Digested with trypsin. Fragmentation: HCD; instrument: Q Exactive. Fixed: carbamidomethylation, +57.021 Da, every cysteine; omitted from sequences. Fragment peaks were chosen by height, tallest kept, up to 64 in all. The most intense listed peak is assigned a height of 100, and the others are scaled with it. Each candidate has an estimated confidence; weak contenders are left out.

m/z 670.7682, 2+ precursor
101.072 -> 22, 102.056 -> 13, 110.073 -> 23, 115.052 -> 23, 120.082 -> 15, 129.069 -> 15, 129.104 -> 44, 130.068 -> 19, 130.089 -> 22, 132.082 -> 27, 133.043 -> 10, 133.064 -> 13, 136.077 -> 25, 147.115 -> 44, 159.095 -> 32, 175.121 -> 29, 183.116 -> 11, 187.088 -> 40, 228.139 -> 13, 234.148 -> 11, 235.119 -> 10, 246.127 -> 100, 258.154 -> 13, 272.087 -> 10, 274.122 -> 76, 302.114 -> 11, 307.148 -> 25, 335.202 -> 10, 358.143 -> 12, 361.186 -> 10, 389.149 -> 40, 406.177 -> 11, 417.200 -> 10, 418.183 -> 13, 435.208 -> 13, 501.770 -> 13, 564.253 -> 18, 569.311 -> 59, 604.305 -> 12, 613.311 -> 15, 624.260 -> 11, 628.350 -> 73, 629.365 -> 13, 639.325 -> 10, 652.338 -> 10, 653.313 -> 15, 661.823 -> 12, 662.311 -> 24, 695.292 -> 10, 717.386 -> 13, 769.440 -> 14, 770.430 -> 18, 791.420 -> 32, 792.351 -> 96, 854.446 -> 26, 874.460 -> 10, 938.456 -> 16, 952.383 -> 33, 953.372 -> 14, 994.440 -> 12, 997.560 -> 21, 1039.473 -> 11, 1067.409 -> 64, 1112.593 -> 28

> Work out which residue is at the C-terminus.
K = lysine.

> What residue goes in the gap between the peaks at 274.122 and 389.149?
gap=115.027; residue=aspartate (D); residue mass=115.027

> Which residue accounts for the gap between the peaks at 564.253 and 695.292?
The distance between the peaks is 131.039, which fits the residue mass of methionine (M), 131.040.

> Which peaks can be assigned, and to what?
147.115 = y1 +K; 307.148 = y2 +C; 435.208 = y3 +Q; 564.253 = y4 +E; 695.292 = y5 +M; 792.351 = y6 +P; 952.383 = y7 +C; 1067.409 = y8 +D; 274.122 = b2 +SW; 389.149 = b3 +D; 129.104 = y1-18; 130.089 = y1-17; 417.200 = y3-18; 418.183 = y3-17; 246.127 = a2; 101.072 = Imm-Q; 102.056 = Imm-E; 159.095 = Imm-W

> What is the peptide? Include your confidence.
SWDCPMEQCK - 99%

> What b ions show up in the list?
b2 and b3.

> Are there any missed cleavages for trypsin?
No.

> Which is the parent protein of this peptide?
Lymphocyte function-associated antigen 3 (CD58, P19256), residues 158 to 167.

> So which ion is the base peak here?
The m/z 246.127 peak is a2, meaning the first 2 residues (SW), charge 1+, minus CO.